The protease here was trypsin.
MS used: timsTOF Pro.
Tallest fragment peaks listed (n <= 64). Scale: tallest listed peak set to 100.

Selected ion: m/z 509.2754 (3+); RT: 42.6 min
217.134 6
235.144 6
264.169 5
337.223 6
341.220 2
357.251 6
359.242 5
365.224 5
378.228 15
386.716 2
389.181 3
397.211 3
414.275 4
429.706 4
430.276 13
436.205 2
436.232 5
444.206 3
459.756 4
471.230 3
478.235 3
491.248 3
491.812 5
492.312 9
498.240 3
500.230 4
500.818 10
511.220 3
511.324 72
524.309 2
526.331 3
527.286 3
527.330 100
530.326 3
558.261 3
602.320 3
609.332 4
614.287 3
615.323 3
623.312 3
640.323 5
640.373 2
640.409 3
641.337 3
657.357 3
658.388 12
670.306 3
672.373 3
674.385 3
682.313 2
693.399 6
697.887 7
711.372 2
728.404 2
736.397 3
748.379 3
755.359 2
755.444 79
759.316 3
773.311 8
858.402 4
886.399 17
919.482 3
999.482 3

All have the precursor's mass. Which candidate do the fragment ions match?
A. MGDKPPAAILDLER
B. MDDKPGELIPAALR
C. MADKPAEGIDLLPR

B - MDDKPGELIPAALR.

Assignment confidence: 99%
Annotated peaks: 359.242 [y(3)+] | 430.276 [y(4)+] | 527.330 [y(5)+] | 264.169 [y(5)++] | 640.409 [y(6)+] | 640.373 [y(12)++] | 697.887 [y(13)++] | 773.311 [b(7)+] | 886.399 [b(8)+] | 999.482 [b(9)+] | 858.402 [a(8)+] | 397.211 [internal-PGEL]